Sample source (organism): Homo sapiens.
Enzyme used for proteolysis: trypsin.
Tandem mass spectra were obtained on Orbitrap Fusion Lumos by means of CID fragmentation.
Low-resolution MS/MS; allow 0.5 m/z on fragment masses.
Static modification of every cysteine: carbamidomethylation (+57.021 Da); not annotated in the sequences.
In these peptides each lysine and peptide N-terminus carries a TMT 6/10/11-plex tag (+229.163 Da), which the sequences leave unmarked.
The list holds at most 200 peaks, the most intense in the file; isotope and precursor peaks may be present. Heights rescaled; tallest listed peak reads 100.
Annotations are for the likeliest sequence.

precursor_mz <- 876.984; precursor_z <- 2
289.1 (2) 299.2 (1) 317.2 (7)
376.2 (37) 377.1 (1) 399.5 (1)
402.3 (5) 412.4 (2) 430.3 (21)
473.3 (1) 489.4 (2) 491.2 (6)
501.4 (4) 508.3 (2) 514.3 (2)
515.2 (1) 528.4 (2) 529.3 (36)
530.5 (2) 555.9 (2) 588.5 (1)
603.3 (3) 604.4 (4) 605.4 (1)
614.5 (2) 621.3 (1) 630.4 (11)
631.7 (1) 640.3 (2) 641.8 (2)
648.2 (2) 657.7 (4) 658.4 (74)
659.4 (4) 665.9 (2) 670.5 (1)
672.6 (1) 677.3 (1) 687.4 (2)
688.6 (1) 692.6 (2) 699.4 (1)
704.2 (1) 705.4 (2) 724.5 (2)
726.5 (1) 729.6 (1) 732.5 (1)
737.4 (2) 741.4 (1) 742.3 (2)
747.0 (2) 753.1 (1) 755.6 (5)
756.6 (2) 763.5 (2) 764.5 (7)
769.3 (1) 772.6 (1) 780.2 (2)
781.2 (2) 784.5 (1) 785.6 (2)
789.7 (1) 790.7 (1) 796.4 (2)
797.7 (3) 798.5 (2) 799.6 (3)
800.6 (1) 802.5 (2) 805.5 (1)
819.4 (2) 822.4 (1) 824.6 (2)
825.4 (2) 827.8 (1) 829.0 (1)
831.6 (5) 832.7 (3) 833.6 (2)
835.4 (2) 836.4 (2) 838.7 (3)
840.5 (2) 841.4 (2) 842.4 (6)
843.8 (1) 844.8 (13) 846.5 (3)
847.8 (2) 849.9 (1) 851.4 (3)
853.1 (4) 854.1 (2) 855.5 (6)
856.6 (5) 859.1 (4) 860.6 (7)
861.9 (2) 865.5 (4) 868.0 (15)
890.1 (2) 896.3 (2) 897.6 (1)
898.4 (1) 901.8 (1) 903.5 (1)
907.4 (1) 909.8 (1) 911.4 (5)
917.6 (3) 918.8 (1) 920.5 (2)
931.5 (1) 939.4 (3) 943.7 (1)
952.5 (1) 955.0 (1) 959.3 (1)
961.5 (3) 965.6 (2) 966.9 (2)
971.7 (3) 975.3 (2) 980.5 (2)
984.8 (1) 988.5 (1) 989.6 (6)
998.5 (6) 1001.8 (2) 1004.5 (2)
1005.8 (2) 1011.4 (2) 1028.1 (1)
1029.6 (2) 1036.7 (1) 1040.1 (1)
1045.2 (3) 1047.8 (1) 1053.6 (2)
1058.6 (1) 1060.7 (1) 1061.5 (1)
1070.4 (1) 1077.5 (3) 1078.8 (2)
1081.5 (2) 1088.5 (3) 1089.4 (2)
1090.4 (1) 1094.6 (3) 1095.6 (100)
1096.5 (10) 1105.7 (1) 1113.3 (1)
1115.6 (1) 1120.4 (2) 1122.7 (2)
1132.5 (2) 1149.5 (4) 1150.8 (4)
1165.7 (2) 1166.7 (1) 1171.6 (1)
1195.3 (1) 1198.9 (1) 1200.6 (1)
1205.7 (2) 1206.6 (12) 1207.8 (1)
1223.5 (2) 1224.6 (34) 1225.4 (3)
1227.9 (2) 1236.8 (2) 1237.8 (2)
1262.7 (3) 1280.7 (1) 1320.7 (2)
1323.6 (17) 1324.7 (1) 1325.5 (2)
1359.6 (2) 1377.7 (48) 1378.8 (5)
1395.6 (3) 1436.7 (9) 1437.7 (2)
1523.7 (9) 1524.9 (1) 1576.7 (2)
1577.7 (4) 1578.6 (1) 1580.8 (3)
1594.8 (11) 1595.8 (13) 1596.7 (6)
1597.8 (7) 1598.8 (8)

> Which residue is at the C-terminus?
Lysine [K].

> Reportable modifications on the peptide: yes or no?
No modifications to list.

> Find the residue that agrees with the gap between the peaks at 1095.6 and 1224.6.
Gap of 129.0 observed, consistent with residue mass 129.0 for glutamate (E).

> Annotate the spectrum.
| m/z | ion |
|---|---|
| 1095.6 | y(7) |
| 658.4 | b(4) |
| 1377.7 | b(10) |
| 376.2 | y(1) |
| 529.3 | b(3) |
| 1224.6 | y(8) |
| 430.3 | b(2) |
| 1323.6 | y(9) |
| 868.0 | parent-H2O++ |
| 1206.6 | y(8)-H2O |
| 630.4 | a(4) |
| 1096.5 | y(7) M+1 |
| 1436.7 | y(10) |
| 317.2 | b(1) |
| 764.5 | y(4) |
| 491.2 | y(2) |
| 998.5 | y(6) |
| 842.4 | b(6) |
| 989.6 | b(7) |
| 911.4 | y(5) |
| 1378.8 | b(10) M+1 |
| 755.6 | b(5) |
| 402.3 | a(2) |
| 604.4 | y(3) |
| 659.4 | b(4) M+1 |
| 1149.5 | b(8) |
| 501.4 | a(3) |
| 1225.4 | y(8) M+1 |
| 1077.5 | y(7)-H2O |
| 1262.7 | b(9) |
| 961.5 | a(7) |
| 1359.6 | b(10)-H2O |
| 530.5 | b(3) M+1 |
| 737.4 | b(5)-H2O |
| 756.6 | b(5) M+1 |
| 1437.7 | y(10) M+1 |
| 1324.7 | y(9) M+1 |
| 605.4 | y(3) M+1 |
| 377.1 | y(1) M+1 |

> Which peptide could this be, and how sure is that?
#1 SLVEPSFCLDK | 0.99

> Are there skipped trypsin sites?
Missed sites: 0.

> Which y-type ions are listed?
y1, y2, y3, y4, y5, y6, y7, y8, y9 and y10.

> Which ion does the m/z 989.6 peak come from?
The signal at m/z 989.6 corresponds to b(7), namely the first 7 residues (SLVEPSF), charge 1+.